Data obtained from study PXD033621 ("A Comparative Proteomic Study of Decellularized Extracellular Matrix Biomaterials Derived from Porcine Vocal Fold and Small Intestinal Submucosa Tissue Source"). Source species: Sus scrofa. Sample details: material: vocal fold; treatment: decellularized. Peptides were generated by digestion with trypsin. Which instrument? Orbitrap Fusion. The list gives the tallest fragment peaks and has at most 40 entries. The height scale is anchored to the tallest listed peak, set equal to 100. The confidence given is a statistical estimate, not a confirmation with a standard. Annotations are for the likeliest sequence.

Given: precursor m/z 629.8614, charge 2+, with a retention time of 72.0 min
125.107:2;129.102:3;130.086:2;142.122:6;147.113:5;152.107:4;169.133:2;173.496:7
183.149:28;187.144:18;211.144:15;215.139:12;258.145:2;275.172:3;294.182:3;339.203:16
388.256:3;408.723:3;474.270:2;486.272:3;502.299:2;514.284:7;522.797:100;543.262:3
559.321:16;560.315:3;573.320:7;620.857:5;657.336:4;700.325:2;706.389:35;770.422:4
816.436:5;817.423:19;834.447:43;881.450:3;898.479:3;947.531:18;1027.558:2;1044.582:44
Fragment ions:
- y1-H2O+, 129.102
- y1-NH3+, 130.086
- y1+, 147.113
- internal-PL-CO, 183.149
- a2+, 187.144
- internal-PL, 211.144
- b2+, 215.139
- y2-NH3+, 258.145
- y2+, 275.172
- b3-H2O+, 294.182
- internal-PLQ, 339.203
- y3+, 388.256
- y8++, 474.270
- internal-PLQF, 486.272
- y4+, 502.299
- y9-NH3++, 514.284
- y9++, 522.797
- y5+, 559.321
- y10++, 573.320
- precursor-H2O++, 620.857
- internal-PLQFGN, 657.336
- y6+, 706.389
- y7-NH3+, 817.423
- y7+, 834.447
- y8+, 947.531
- y9-NH3+, 1027.558
- y9+, 1044.582
Likeliest peptide: LTPLQFGNLQK, probability 0.99
Modifications: none
Calculated monoisotopic mass: 1257.7081 Da
Mass error: +0.1 ppm
Backbone bonds with an ion: 10 of 10
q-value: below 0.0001
Taxon: Sus scrofa